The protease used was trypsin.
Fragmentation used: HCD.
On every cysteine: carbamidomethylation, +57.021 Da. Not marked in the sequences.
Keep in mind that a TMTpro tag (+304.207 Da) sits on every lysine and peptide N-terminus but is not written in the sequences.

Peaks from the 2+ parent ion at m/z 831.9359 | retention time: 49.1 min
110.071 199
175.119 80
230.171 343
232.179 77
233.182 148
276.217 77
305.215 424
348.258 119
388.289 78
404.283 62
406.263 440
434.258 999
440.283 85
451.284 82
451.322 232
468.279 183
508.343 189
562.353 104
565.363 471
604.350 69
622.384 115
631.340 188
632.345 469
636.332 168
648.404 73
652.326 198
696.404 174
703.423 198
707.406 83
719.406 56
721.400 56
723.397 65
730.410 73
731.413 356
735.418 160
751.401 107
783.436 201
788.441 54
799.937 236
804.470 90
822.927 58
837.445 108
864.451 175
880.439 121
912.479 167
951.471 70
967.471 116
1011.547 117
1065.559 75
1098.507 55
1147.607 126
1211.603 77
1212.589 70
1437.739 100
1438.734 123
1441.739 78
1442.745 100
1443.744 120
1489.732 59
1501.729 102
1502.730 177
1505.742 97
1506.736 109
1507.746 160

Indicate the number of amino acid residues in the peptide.
A total of 9 residues.

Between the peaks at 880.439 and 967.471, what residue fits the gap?
The two peaks differ by 87.032; this matches serine (S), residue mass 87.032.

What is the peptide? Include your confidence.
  EW[Dioxidation]VESMGGK | 0.90

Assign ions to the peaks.
y1 +K = 451.322 | y2 +G = 508.343 | y3 +G = 565.363 | y4 +M = 696.404 | y5 +S = 783.436 | y6 +E = 912.479 | y7 +V = 1011.547 | b1 +E = 434.258 | b2 +W[Dioxidation] = 652.326 | b3 +V = 751.401 | b4 +E = 880.439 | b5 +S = 967.471 | b6 +M = 1098.507 | y8-H2O = 1211.603 | y8-NH3 = 1212.589 | a1 = 406.263 | a3 = 723.397 | precursor-H2O++ = 822.927 | intact tag = 305.215